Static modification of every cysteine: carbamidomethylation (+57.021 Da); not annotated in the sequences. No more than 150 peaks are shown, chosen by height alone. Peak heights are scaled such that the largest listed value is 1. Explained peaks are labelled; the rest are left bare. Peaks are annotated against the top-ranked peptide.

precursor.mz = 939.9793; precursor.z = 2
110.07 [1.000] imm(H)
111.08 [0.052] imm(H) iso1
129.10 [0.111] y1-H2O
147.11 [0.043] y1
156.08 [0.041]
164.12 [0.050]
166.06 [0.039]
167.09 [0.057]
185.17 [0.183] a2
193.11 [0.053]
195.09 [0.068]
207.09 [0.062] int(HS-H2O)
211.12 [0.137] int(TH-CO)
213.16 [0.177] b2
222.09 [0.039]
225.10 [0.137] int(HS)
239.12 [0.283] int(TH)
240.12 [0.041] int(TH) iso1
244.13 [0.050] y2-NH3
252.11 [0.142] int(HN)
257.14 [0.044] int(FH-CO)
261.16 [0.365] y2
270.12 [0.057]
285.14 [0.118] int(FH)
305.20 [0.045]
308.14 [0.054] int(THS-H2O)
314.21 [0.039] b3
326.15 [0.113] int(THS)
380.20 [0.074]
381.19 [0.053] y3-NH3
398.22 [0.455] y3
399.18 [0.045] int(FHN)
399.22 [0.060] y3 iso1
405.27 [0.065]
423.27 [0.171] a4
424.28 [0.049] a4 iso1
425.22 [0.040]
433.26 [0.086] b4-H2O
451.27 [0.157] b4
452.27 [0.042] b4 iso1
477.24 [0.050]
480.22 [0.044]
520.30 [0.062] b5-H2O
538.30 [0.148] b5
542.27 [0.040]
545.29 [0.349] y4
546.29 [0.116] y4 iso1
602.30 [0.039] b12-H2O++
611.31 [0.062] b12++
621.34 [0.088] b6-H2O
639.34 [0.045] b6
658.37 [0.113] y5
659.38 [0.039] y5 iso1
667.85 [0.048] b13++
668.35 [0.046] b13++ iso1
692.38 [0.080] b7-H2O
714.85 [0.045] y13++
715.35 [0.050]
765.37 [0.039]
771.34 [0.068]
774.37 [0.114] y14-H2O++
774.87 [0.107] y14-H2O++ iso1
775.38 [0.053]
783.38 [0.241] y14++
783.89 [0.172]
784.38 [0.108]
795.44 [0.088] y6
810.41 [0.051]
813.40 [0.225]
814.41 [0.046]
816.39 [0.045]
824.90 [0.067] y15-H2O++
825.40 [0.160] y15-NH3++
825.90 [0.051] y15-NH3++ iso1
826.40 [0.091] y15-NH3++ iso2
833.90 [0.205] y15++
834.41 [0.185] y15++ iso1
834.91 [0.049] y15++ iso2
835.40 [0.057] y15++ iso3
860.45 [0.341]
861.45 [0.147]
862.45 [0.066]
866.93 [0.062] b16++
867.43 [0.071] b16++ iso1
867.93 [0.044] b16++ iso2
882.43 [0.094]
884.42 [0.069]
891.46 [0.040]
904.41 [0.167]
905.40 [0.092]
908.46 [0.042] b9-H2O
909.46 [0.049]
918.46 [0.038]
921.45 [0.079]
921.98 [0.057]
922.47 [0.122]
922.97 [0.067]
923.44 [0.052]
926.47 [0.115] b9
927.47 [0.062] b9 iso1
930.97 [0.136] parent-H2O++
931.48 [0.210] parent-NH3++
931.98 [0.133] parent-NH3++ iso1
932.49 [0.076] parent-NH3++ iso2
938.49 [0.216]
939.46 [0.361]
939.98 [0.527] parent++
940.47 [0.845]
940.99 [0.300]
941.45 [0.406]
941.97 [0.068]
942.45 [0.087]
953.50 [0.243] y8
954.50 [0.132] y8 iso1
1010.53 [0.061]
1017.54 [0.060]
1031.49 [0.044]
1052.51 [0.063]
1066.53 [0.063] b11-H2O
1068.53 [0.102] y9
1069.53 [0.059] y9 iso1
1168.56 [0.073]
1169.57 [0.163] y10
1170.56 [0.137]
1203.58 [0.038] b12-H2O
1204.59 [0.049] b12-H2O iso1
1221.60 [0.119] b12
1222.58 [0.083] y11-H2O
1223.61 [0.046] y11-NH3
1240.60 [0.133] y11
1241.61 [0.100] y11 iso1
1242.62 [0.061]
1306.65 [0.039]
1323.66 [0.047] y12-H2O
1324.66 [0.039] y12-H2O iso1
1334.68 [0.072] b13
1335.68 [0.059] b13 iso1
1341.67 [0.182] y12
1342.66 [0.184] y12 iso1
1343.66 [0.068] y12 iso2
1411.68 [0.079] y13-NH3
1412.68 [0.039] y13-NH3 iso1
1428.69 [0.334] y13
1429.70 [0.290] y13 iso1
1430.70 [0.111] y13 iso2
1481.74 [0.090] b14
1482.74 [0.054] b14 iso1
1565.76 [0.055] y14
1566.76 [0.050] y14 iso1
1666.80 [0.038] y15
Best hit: VLTHSTATDGTHIFHNK
Posterior probability: 99%
Close rivals: n/a
Theoretical neutral mass: 1877.9384 Da | Precursor error: +3.0 ppm | Protein match: Phosphatidylinositol-3-phosphatase (SAC1, A0A1D8PEV5) | Location: 2-18 | Organism: Candida albicans

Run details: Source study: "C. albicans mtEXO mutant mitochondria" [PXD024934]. The sample analysed here came from Candida albicans. The sample: material: isolated mitochondria; extract: FASP trypsin digest. The digest was prepared with trypsin. Acquired on LTQ Orbitrap Elite with HCD.